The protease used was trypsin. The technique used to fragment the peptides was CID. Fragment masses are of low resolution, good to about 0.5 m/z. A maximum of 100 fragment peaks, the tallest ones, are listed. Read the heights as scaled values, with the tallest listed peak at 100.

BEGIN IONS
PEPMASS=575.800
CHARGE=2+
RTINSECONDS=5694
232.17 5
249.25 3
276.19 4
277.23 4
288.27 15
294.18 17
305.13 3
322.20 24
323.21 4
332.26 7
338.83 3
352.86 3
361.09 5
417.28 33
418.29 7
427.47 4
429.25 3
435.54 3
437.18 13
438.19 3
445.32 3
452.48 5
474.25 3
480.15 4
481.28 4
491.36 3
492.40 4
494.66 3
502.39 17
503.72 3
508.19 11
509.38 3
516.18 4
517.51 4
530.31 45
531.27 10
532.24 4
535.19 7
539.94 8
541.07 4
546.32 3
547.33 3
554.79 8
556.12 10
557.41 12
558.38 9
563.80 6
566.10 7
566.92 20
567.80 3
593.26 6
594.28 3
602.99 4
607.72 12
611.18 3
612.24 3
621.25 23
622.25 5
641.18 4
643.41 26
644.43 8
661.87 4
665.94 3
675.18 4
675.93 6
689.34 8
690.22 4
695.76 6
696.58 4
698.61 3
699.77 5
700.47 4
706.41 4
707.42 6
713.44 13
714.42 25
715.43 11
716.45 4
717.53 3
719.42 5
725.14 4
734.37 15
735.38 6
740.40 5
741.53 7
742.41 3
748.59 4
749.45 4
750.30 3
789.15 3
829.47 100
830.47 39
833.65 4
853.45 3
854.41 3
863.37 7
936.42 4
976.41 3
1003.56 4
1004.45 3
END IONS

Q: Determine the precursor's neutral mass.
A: Neutral mass: 1149.585 Da; formula: (m/z − 1.00728) × 2.

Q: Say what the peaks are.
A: [(288.27, "y2"), (417.28, "y3"), (530.31, "y4"), (643.41, "y5"), (714.42, "y6"), (829.47, "y7"), (1003.56, "y8"), (502.39, "y8^2"), (437.18, "b3"), (508.19, "b4"), (621.25, "b5"), (734.37, "b6"), (863.37, "b7"), (976.41, "b8"), (294.18, "a2"), (322.20, "b2 or y5^2"), (566.92, "precursor-18^2"), (418.29, "y3 M+1"), (438.19, "b3 M+1"), (509.38, "b4 M+1"), (531.27, "y4 M+1"), (622.25, "b5 M+1"), (644.43, "y5 M+1"), (715.43, "y6 M+1"), (735.38, "b6 M+1"), (830.47, "y7 M+1"), (1004.45, "y8 M+1")]

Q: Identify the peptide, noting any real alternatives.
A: FC(pam)DALIEIR
ID confidence: 90%
Not ruled out: none in contention

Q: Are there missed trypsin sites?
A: Missed cleavages: none.

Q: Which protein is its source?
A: glycine dehydrogenase (aminomethyl-transferring) (CGI_10021361, K1RG52), residues 1133 to 1141 (shared; other genes: 1).

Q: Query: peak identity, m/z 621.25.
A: Peak m/z 621.25 -> b5: the first 5 residues (FCDAL), charge 1+.